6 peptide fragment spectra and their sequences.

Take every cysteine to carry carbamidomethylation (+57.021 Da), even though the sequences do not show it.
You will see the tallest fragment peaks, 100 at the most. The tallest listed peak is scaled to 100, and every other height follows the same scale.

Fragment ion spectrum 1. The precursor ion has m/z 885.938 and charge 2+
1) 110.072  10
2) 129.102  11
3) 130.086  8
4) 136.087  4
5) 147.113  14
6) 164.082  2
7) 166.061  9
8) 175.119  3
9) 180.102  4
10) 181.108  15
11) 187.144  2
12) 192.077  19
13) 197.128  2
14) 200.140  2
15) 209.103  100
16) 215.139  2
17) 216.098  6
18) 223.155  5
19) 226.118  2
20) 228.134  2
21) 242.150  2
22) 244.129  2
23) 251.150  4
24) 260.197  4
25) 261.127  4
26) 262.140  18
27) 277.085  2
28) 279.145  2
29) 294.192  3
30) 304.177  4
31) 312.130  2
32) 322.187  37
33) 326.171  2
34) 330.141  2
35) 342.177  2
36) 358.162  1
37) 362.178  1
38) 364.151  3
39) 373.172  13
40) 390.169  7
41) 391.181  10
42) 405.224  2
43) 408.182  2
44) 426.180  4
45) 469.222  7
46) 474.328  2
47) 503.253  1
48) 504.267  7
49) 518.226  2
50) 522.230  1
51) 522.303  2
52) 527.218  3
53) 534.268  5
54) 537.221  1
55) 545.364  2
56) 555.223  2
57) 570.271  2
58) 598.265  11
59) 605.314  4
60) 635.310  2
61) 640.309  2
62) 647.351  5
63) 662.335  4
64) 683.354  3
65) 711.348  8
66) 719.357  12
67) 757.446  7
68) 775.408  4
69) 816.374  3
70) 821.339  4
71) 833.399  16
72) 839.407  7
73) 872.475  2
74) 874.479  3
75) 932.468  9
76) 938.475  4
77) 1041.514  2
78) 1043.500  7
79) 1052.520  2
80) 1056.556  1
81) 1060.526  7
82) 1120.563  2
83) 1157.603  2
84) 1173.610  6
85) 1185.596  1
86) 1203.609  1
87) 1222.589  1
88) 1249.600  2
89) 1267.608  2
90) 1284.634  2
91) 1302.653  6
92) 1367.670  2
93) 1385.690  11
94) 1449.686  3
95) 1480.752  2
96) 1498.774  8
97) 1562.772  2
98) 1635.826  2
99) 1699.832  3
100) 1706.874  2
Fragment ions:
147.113 → y1 +K
262.140 → y2 +D
391.181 → y3 +E
504.267 → y4 +I
605.314 → y5 +T
662.335 → y6 +G
719.357 → y7 +G
833.399 → y8 +N
932.468 → y9 +V
1060.526 → y10 +Q
1173.610 → y11 +I
1302.653 → y12 +E
1449.686 → y13 +M[Oxidation]
1562.772 → y14 +I
1699.832 → y15 +H
209.103 → b2 +AH
322.187 → b3 +I
469.222 → b4 +M[Oxidation]
598.265 → b5 +E
711.348 → b6 +I
839.407 → b7 +Q
938.475 → b8 +V
1052.520 → b9 +N
1267.608 → b12 +GGT
129.102 → y1-H2O
130.086 → y1-NH3
244.129 → y2-H2O
373.172 → y3-H2O
816.374 → y8-NH3
1043.500 → y10-NH3
1284.634 → y12-H2O
1385.690 → y13-CH4SO
1498.774 → y14-CH4SO
1635.826 → y15-CH4SO
304.177 → b3-H2O
405.224 → b4-CH4SO
534.268 → b5-CH4SO
647.351 → b6-CH4SO
775.408 → b7-CH4SO
874.479 → b8-CH4SO
1203.609 → b12-CH4SO
1249.600 → b12-H2O
181.108 → a2
294.192 → a3
570.271 → a5
683.354 → a6
187.144 → internal TI-CO
197.128 → internal TI-H2O
200.140 → internal QV-CO
215.139 → internal TI
216.098 → internal GGT
223.155 → internal HI-CO
228.134 → internal QV
242.150 → internal IQ
251.150 → internal HI
261.127 → internal IM[Oxidation]
277.085 → internal M[Oxidation]E
330.141 → internal NGGT
342.177 → internal QVN
358.162 → internal IED
390.169 → internal IM[Oxidation]E
503.253 → internal IM[Oxidation]EI
518.226 → internal M[Oxidation]EIQ
110.072 → immonium H
Putative peptide: AHIM[Oxidation]EIQVNGGTIEDK (prob. 0.99)
Chemical formula: C74H123N21O27S; Share of listed intensity explained: 81%

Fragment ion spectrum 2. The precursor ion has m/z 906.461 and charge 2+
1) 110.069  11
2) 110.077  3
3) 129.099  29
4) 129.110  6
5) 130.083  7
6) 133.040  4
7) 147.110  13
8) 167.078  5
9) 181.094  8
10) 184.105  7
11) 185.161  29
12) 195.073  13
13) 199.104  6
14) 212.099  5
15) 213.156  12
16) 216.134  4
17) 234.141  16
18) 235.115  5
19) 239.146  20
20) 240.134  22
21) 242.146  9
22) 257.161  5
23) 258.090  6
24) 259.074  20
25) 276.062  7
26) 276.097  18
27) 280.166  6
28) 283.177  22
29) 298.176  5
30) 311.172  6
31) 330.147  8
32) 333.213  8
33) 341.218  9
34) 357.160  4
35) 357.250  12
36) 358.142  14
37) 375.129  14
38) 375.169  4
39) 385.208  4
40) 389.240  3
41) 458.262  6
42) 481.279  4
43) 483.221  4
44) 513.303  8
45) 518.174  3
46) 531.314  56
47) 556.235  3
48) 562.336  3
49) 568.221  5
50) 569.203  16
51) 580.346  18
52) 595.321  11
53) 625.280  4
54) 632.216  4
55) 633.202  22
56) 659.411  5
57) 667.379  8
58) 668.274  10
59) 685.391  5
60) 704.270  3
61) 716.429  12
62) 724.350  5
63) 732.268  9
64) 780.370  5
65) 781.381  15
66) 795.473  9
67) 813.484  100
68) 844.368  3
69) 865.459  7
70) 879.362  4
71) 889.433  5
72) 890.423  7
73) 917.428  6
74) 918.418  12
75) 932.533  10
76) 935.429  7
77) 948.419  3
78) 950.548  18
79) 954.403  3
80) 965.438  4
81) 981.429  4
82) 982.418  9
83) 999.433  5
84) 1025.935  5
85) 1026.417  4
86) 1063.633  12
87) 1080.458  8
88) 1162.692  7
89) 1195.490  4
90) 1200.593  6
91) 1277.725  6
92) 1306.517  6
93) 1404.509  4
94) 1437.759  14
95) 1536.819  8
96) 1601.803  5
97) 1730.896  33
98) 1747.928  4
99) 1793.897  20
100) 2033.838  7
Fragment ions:
234.141 → y2 +SK
333.213 → y3 +V
531.314 → y5 +PT
659.411 → y6 +K
716.429 → y7 +G
813.484 → y8 +P
950.548 → y9 +H
1063.633 → y10 +L
1162.692 → y11 +V
1277.725 → y12 +D
1437.759 → y13 +C
1536.819 → y14 +V
276.097 → b2 +QM[Oxidation]
375.169 → b3 +V
999.433 → b8
216.134 → y2-H2O
513.303 → y5-H2O
795.473 → y8-H2O
932.533 → y9-H2O
258.090 → b2-H2O
259.074 → b2-NH3
311.172 → b3-CH4SO
357.160 → b3-H2O
358.142 → b3-NH3
518.174 → b4-NH3
632.216 → b5-H2O
633.202 → b5-NH3
732.268 → b6-NH3
844.368 → b7-H2O
981.429 → b8-H2O
982.418 → b8-NH3
781.381 → b14-NH3(2+)
1601.803 → b15-CH4SO
280.166 → internal PTV-H2O
283.177 → internal PGK
298.176 → internal PTV
385.208 → internal PTVS
481.279 → internal PGKPT
580.346 → internal PGKPTV
110.069 → immonium H
Putative peptide: QM[Oxidation]VCDVLHPGKPTVSK (prob. 0.99)
Chemical formula: C77H130N22O24S2; Share of listed intensity explained: 50%

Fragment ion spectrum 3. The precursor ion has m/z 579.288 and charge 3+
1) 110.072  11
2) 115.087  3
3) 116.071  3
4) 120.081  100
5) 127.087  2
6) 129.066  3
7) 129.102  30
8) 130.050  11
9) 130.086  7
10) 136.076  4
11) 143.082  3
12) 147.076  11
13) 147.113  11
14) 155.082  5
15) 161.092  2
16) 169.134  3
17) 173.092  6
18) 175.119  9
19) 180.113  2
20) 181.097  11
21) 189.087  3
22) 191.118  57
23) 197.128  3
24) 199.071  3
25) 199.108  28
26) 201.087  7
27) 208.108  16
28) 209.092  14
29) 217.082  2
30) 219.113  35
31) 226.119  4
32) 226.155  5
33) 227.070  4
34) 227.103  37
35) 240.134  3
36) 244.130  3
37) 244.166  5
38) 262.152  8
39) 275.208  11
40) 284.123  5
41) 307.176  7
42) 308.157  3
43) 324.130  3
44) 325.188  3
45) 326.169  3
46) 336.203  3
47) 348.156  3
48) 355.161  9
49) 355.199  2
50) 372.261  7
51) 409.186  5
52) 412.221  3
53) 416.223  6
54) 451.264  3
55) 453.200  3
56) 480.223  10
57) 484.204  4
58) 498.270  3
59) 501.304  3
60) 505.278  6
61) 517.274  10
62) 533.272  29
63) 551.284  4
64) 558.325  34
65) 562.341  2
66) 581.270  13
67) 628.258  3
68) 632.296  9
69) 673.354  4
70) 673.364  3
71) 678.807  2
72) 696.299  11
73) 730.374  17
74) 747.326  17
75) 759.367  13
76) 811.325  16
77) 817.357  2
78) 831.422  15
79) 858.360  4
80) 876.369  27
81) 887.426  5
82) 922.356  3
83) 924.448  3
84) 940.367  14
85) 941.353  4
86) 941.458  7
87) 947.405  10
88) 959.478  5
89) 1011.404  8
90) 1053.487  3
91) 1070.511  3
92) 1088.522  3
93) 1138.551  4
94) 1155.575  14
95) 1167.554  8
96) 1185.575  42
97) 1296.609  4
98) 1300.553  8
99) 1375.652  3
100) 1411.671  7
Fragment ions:
147.113 → y1 +K
275.208 → y2 +K
501.304 → y4 +PE
558.325 → y5 +G
673.354 → y6 +D
730.374 → y7 +G
831.422 → y8 +T
959.478 → y9 +Q
1088.522 → y10 +E
1185.575 → y11 +P
1411.671 → y13 +PE
226.119 → b2 +QP
325.188 → b3 +V
551.284 → b5 +PE
129.102 → y1-H2O
130.086 → y1-NH3
1070.511 → y10-H2O
1167.554 → y11-H2O
1296.609 → y12-H2O
208.108 → b2-H2O
209.092 → b2-NH3
307.176 → b3-H2O
308.157 → b3-NH3
533.272 → b5-H2O
759.367 → b7-H2O
887.426 → b8-H2O
284.123 → internal GPE
326.169 → internal VPE
355.161 → internal PEQ
355.199 → internal PEK
412.221 → internal GPEK
453.200 → internal PEPE
484.204 → internal EPEQ
628.258 → internal PEQTGD
Putative peptide: QPVPEPEQTGDGPEKK (prob. 0.99)
Chemical formula: C74H118N20O28; Share of listed intensity explained: 34%

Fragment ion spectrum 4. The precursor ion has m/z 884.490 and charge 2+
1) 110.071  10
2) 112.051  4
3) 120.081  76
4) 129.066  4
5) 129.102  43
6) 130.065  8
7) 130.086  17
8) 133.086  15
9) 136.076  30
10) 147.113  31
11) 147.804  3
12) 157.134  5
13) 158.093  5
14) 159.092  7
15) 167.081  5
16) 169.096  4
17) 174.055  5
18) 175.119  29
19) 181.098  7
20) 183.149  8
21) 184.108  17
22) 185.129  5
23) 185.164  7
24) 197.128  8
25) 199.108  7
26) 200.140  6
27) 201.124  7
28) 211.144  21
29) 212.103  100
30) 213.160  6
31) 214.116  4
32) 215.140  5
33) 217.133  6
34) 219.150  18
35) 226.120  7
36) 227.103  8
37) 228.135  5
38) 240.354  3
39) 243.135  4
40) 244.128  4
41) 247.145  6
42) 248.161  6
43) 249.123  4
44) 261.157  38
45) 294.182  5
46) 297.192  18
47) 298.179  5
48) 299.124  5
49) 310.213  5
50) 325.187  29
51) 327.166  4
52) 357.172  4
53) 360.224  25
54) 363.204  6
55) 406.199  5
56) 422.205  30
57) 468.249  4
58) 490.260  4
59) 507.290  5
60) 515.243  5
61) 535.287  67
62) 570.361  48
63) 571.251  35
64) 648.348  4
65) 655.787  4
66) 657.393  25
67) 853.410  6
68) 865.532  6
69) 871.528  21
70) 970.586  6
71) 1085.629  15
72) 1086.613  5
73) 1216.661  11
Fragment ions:
147.113 → y1 +K
261.157 → y2 +N
360.224 → y3 +V
570.361 → y5 +PI
657.393 → y6 +S
871.528 → y8 +TL
970.586 → y9 +V
1085.629 → y10 +D
1216.661 → y11 +M
228.135 → b2 +QV
325.187 → b3 +P
129.102 → y1-H2O
130.086 → y1-NH3
244.128 → y2-NH3
422.205 → b4-NH3
535.287 → b5-NH3
200.140 → a2
297.192 → a3
310.213 → internal PIV
571.251 → internal PNLMD
Putative peptide: QVPNLMDVTLSPIVNK (prob. 0.99)
Chemical formula: C78H134N20O24S; Share of listed intensity explained: 47%

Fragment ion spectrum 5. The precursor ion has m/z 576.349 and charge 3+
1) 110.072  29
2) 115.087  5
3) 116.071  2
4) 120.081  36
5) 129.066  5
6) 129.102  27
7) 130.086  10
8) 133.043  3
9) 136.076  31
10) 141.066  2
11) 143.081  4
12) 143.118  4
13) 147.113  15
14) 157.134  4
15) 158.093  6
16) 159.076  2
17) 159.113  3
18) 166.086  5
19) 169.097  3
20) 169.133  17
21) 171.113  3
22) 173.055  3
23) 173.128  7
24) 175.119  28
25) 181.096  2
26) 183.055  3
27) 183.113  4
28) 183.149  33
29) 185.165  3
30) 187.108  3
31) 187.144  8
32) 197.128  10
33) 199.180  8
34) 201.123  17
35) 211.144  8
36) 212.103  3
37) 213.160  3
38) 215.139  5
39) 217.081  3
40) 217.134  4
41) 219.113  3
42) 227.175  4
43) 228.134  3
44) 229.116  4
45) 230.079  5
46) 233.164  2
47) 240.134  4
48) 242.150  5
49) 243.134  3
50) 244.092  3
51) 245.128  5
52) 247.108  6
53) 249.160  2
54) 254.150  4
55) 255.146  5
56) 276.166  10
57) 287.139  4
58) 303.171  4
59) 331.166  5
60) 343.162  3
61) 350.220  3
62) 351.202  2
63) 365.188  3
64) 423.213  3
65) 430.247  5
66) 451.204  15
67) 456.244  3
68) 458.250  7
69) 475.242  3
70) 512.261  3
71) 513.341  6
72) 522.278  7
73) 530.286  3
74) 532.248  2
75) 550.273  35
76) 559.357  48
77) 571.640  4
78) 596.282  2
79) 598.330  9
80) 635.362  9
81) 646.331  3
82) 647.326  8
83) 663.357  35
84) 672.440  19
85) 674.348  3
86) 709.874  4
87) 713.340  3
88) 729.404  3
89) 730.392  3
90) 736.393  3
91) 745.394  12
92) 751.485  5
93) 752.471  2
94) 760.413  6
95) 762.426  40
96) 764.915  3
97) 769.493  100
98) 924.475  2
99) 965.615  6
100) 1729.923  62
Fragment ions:
175.119 → y1 +R
559.357 → y5
672.440 → y6 +I
769.493 → y7 +P
965.615 → y9 +PV
451.204 → b4
550.273 → b5 +V
663.357 → b6 +I
762.426 → b7 +V
430.247 → b8(2+) +P
751.485 → y7-H2O
752.471 → y7-NH3
646.331 → b6-NH3
745.394 → b7-NH3
158.093 → a2
423.213 → a4
522.278 → a5
635.362 → a6
141.066 → internal GT-H2O
143.118 → internal IG-CO
159.076 → internal GT
169.133 → internal VP-CO
171.113 → internal IG
183.149 → internal PI-CO
185.165 → internal VI-CO
187.144 → internal TI-CO
197.128 → internal VP
199.180 → internal II-CO
211.144 → internal PI
213.160 → internal VI
215.139 → internal TI
227.175 → internal II
350.220 → internal HVI
110.072 → immonium H
Putative peptide: NAQHVIVPVPIGTIIR (prob. 0.99)
Chemical formula: C79H135N23O20; Share of listed intensity explained: 55%

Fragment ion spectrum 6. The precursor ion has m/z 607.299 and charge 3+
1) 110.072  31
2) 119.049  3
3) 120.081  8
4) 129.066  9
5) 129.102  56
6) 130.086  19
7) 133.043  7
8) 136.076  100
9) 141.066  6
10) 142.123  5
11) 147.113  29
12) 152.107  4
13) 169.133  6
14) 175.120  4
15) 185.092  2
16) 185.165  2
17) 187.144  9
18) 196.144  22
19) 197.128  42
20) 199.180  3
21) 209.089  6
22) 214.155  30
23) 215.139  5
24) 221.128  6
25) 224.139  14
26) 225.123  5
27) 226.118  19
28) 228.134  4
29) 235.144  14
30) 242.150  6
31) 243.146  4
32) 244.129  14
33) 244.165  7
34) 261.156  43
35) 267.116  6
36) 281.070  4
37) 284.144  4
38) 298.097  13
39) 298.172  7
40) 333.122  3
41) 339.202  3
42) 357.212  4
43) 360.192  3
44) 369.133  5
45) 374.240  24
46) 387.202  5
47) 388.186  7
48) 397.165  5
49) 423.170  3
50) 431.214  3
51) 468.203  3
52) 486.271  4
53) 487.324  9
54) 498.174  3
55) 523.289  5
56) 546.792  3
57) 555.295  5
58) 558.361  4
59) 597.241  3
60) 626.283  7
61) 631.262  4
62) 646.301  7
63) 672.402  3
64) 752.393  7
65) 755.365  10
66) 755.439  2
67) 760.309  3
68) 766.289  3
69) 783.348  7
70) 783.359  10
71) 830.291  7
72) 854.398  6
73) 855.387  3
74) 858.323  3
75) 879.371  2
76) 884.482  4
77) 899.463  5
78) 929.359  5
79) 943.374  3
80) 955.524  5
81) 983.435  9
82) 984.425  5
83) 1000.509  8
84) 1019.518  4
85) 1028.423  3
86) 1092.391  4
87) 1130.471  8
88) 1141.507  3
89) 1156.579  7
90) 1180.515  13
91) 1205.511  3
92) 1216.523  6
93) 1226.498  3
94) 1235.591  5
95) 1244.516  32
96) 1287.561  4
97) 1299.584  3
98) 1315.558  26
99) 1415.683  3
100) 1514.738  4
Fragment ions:
147.113 → y1 +K
261.156 → y2 +N
374.240 → y3 +L
487.324 → y4 +I
244.165 → y4(2+)
558.361 → y5 +A
672.402 → y6 +N
1019.518 → y9 +AEM[Oxidation]
1156.579 → y10 +H
1415.683 → y12 +VC
242.150 → b2 +QL
129.102 → y1-H2O
130.086 → y1-NH3
243.146 → y2-H2O
244.129 → y2-NH3
357.212 → y3-NH3
755.439 → y7-CH4SO
884.482 → y8-CH4SO
955.524 → y9-CH4SO
1299.584 → y11-NH3
1514.738 → y13-CH4SO
224.139 → b2-H2O
225.123 → b2-NH3
387.202 → b3-H2O
388.186 → b3-NH3
486.271 → b4-H2O
646.301 → b5-H2O
783.359 → b6-H2O
854.398 → b7-H2O
855.387 → b7-NH3
983.435 → b8-H2O
984.425 → b8-NH3
1130.471 → b9-H2O
1244.516 → b10-H2O
1315.558 → b11-H2O
214.155 → a2
228.134 → internal LN
298.097 → internal CH
333.122 → internal M[Oxidation]NA
369.133 → internal CHA
397.165 → internal VCH
423.170 → internal YVC
468.203 → internal VCHA
498.174 → internal CHAE
110.072 → immonium H
133.043 → immonium C(cam)
136.076 → immonium Y
Putative peptide: QLYVCHAEM[Oxidation]NAILNK (prob. 0.99)
Chemical formula: C78H126N22O24S2; Share of listed intensity explained: 64%

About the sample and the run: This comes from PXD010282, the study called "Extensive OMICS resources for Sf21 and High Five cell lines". Species listed for the study: Spodoptera frugiperda and Trichoplusia ni. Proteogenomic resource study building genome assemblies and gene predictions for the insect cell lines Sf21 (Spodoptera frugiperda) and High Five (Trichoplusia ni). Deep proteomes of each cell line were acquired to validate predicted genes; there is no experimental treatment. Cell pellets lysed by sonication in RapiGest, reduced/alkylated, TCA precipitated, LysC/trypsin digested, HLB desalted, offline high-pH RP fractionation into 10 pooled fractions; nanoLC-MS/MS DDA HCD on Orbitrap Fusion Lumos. Digestion protease: trypsin. Where isotope peaks gave a fragment's charge, it was converted to its singly charged m/z.